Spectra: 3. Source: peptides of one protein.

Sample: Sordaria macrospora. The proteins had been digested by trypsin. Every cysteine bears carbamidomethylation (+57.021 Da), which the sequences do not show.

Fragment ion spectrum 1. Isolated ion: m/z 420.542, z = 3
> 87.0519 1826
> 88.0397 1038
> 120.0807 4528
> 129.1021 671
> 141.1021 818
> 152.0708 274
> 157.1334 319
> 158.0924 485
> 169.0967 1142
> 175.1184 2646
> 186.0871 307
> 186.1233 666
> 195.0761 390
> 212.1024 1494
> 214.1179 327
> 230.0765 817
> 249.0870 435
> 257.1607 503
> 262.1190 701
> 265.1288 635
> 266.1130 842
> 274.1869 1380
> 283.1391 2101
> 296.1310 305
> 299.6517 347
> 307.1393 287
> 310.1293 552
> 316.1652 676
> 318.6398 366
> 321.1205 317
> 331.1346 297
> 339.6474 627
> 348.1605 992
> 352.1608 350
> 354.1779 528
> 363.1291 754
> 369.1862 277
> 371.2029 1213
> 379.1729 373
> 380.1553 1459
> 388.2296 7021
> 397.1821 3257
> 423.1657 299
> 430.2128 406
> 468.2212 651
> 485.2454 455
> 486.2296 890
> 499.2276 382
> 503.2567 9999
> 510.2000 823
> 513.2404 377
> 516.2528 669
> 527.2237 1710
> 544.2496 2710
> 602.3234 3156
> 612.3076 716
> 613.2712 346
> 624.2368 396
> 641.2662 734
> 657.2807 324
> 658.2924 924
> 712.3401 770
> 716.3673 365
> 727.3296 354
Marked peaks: 503.2567 -> y4, 388.2296 -> y3, 120.0807 -> immonium F, 397.1821 -> b4, 602.3234 -> y5, 544.2496 -> b5, 175.1184 -> y1, 283.1391 -> b3, 527.2237 -> b5-NH3, 212.1024 -> b2, 380.1553 -> b4-NH3, 274.1869 -> y2, 371.2029 -> y3-NH3, 169.0967 -> int. PA, 88.0397 -> immonium D, 658.2924 -> b6, 486.2296 -> y4-NH3, 266.1130 -> b3-NH3, 141.1021 -> int. PA-CO, 230.0765 -> int. DN, 641.2662 -> b6-NH3, 262.1190 -> int. NF, 516.2528 -> y9-NH3^2+, 186.1233 -> int. NV-CO, 265.1288 -> b3-H2O, 257.1607 -> y2-NH3, 158.0924 -> y1-NH3, 485.2454 -> y4-H2O, 195.0761 -> b2-NH3, 379.1729 -> b4-H2O, 716.3673 -> y6, 214.1179 -> int. NV, 186.0871 -> int. AN, 369.1862 -> a4
Ranking: {"NPANFNVDNVR": "99%"}

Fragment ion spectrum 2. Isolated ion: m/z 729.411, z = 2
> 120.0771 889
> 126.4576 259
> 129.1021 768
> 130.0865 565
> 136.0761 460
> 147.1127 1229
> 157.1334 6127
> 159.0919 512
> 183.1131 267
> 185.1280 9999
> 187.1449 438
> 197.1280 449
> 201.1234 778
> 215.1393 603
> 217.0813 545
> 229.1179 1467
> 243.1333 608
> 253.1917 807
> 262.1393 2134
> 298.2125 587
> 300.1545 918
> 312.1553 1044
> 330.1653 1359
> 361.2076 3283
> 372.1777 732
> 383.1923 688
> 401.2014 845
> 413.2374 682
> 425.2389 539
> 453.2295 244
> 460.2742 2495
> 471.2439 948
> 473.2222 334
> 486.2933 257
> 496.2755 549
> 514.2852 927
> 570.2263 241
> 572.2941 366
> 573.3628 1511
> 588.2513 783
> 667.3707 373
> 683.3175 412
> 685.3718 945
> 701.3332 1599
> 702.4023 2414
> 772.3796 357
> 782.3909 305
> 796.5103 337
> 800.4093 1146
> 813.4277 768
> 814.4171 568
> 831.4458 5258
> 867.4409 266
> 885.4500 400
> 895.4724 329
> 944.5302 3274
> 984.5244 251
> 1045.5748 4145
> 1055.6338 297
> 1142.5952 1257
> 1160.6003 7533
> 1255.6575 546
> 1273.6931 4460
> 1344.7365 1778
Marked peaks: 185.1280 -> b2, 1160.6003 -> y10, 157.1334 -> a2, 831.4458 -> y7, 1273.6931 -> y11, 1045.5748 -> y9, 361.2076 -> y3, 944.5302 -> y8, 460.2742 -> y4, 702.4023 -> y6, 262.1393 -> y2, 1344.7365 -> y12, 573.3628 -> y5, 229.1179 -> int. LD, 330.1653 -> int. LDT, 1142.5952 -> y10-H2O, 147.1127 -> y1, 312.1553 -> int. LDT-H2O, 471.2439 -> int. EELV, 685.3718 -> y6-NH3, 514.2852 -> b5, 300.1545 -> int. ALD, 401.2014 -> int. ALDT, 201.1234 -> int. LD-CO, 129.1021 -> y1-H2O, 813.4277 -> y7-H2O, 372.1777 -> int. LEE, 413.2374 -> b4, 243.1333 -> int. LE, 215.1393 -> int. TL, 298.2125 -> b3, 814.4171 -> y7-NH3, 130.0865 -> y1-NH3, 496.2755 -> b5-H2O, 217.0813 -> int. DT, 197.1280 -> int. TL-H2O, 187.1449 -> int. TL-CO, 885.4500 -> b8, 572.2941 -> y10-NH3^2+, 473.2222 -> int. TLEE, 867.4409 -> b8-H2O, 486.2933 -> a5
Ranking: {"IALDTLEELVVDK": "99%"}

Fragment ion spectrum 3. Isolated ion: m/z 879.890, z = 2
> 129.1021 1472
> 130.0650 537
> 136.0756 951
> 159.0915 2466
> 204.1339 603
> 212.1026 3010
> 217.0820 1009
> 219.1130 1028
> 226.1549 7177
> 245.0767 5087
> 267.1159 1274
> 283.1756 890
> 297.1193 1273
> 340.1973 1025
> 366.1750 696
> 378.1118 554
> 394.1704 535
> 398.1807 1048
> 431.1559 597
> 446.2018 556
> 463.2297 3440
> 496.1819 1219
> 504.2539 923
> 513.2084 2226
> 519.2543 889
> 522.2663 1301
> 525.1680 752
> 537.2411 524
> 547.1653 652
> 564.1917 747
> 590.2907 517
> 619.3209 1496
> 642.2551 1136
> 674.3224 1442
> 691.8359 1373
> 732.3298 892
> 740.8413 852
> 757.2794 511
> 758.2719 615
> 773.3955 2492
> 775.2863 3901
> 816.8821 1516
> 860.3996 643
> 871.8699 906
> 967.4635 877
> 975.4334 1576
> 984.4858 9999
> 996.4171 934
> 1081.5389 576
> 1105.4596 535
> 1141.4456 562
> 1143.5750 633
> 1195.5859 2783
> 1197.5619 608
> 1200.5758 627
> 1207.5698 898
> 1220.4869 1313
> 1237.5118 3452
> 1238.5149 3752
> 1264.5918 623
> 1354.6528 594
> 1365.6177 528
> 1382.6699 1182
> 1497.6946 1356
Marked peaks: 984.4858 -> b11, 226.1549 -> int. PK, 245.0767 -> y2-H2O, 775.2863 -> y6, 1238.5149 -> y11 isotope, 1237.5118 -> y11, 463.2297 -> int. PPGPN, 212.1026 -> a3, 1195.5859 -> b13, 773.3955 -> b9, 159.0915 -> immonium W, 513.2084 -> int. PNWD, 619.3209 -> b7, 1220.4869 -> y11-NH3, 522.2663 -> b6, 297.1193 -> b4, 642.2551 -> int. PNWDE, 398.1807 -> int. PNW, 340.1973 -> int. GGPK, 504.2539 -> b6-H2O, 283.1756 -> int. GPK, 967.4635 -> b11-NH3, 564.1917 -> y4, 366.1750 -> a5, 758.2719 -> y6-NH3, 431.1559 -> int. WDE, 1081.5389 -> b12, 378.1118 -> y3, 394.1704 -> b5, 1365.6177 -> y12, 757.2794 -> y6-H2O
Ranking: {"(pyro)-QAGGPKPPGPNPNWDED": "99%"}

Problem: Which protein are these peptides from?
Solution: T-complex protein 1 subunit theta (SMACR_01988, A0A8S8ZQT0).

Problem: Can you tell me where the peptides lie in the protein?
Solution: IALDTLEELVVDK (137-149), NPANFNVDNVR (193-203), QAGGPKPPGPNPNWDED (527-543).

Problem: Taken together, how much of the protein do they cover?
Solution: The coverage comes to 41 of 543 residues, or 8%.